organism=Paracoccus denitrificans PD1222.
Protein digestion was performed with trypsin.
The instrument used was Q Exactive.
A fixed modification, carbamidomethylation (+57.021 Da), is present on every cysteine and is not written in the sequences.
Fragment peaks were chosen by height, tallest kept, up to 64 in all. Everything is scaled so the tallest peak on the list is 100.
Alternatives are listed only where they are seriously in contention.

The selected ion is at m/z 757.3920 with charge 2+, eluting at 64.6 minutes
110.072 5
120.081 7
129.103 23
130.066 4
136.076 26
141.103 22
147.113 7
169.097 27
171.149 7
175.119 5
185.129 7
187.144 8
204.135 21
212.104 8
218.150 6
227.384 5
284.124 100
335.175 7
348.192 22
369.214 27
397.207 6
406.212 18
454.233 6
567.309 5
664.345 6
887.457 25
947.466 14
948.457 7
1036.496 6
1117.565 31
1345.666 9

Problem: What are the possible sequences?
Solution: PADIGLNEANIAMGK
Estimated probability: 90%

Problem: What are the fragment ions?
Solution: y1-H2O = 129.103, a2 = 141.103, y1 = 147.113, b2 = 169.097, IA internal = 185.129, y2 = 204.135, b3 = 284.124, y3 = 335.175, a4 = 369.214, b4 = 397.207, y4 = 406.212, b5 = 454.233, b6 = 567.309, y13-H2O 2+ = 664.345, y9 = 947.466, y11 = 1117.565, y13 = 1345.666

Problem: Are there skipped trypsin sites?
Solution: No missed cleavages.

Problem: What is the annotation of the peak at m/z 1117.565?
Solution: The ion at m/z 1117.565 is y11, corresponding to the last 11 residues (GLNEANIAMGK), charge 1+.